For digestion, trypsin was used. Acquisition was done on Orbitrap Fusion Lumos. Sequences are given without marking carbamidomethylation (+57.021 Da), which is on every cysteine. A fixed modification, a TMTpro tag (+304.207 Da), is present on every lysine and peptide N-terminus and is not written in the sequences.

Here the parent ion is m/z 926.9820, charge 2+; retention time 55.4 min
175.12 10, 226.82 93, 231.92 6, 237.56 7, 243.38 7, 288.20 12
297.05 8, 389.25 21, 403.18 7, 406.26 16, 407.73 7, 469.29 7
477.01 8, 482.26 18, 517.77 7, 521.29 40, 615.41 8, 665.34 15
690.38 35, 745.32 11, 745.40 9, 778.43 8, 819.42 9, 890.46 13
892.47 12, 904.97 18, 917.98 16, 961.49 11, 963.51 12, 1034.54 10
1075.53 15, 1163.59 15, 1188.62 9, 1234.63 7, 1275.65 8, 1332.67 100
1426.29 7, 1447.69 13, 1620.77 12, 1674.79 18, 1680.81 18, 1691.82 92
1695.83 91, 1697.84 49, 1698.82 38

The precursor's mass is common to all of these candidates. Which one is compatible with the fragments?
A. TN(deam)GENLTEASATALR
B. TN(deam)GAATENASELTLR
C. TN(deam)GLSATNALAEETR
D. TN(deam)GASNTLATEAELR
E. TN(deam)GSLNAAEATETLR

Option E, TN(deam)GSLNAAEATETLR. The b and y ion matches total 7 for A, 8 for B, 8 for C, 7 for D and 21 for E.

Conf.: near certain
Marked peaks: y(1) (175.12); y(2) (288.20); y(3) (389.25); y(6) (690.38); y(7) (819.42); y(8) (890.46); y(9) (961.49); y(10) (1075.53); y(11) (1188.62); y(12) (1275.65); y(13) (1332.67); y(14) (1447.69); b(1) (406.26); b(2) (521.29); b(4) (665.34); b(5) (778.43); b(6) (892.47); b(7) (963.51); b(8) (1034.54); b(9) (1163.59); b(10) (1234.63); precursor-H2O^2 (917.98); ATET internal (403.18)